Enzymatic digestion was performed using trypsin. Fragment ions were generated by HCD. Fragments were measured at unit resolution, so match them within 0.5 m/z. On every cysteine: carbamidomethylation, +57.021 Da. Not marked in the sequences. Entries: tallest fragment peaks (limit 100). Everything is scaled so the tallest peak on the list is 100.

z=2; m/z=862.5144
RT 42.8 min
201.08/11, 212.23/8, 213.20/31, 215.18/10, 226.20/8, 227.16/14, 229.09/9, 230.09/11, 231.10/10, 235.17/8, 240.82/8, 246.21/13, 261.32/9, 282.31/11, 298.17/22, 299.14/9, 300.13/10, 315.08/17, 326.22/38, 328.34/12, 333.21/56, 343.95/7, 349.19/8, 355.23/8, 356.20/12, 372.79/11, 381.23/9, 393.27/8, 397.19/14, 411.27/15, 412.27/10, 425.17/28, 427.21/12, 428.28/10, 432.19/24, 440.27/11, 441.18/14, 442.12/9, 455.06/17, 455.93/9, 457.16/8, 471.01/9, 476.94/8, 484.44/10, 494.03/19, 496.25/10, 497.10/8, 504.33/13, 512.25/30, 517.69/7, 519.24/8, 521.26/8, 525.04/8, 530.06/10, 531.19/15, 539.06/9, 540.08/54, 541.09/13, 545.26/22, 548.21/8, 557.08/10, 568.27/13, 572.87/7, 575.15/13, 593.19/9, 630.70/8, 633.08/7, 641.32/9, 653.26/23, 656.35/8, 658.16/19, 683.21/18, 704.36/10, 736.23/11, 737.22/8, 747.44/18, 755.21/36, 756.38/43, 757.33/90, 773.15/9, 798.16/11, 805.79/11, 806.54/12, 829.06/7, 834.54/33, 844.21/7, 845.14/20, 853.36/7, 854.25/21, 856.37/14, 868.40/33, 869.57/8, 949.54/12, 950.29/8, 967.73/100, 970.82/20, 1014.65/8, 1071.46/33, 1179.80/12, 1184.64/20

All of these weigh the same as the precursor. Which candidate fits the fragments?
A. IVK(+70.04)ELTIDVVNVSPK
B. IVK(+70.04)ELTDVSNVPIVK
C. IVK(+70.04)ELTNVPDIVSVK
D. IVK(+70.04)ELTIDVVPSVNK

Result: C, IVK(+70.04)ELTNVPDIVSVK. The b and y ions that match come to 11 for A, 16 for B, 21 for C and 13 for D.

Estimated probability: 90%
Ion assignments: 213.20 b2, 229.09 y2-NH3, 246.21 y2, 315.08 y3-H2O, 333.21 y3, 393.27 b3-H2O, 411.27 b3, 432.19 y4, 512.25 a4, 540.08 b4, 541.09 b4 isotope, 545.26 y5, 653.26 b5, 736.23 b6-H2O, 756.38 y13^2, 757.33 y7, 853.36 precursor-H2O^2, 856.37 y8, 868.40 b7, 869.57 b7 isotope, 949.54 b8-H2O, 967.73 b8, 1071.46 y10, 1184.64 y11